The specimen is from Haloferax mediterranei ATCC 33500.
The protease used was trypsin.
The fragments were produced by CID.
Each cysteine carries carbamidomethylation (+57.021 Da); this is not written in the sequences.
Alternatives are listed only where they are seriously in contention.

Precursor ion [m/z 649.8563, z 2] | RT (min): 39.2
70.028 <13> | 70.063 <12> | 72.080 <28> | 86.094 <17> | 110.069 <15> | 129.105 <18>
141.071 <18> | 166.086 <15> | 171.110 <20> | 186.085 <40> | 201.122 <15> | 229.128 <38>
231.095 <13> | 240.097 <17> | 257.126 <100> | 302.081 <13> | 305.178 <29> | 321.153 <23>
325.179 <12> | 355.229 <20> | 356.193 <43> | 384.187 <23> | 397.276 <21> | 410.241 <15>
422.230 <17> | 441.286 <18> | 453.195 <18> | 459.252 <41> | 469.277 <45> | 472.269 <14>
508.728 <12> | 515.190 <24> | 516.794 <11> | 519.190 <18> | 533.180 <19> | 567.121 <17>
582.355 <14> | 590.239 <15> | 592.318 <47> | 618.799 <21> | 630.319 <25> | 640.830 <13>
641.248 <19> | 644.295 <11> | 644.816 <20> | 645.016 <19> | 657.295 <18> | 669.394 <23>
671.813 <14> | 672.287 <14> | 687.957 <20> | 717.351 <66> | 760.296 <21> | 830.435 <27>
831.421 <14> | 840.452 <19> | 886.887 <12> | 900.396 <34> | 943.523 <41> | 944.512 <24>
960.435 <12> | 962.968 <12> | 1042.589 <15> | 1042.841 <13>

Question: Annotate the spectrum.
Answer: 70.063 imm P; 72.080 imm V; 86.094 imm L/I; 186.085 b2; 201.122 IS internal; 229.128 a3; 240.097 b3-NH3; 257.126 b3; 305.178 y3; 356.193 b4; 459.252 y5; 469.277 b5; 472.269 y10²⁺; 582.355 b6; 630.319 y7; 669.394 b7; 717.351 y8; 830.435 y9; 840.452 b9; 943.523 y10; 1042.589 y11

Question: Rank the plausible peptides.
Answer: {"NAAVLISGNPGTGK": "99%"}

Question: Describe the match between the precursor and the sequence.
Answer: Error in ppm: -0.7 (calculated m/z 649.8568).

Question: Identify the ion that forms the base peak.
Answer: The ion b3 accounts for m/z 257.126: the first 3 residues (NAA), charge 1+.

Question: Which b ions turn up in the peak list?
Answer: b2, b3, b4, b5, b6, b7 and b9.

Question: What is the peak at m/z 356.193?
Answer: For m/z 356.193, the assignment is b4: the first 4 residues (NAAV), charge 1+.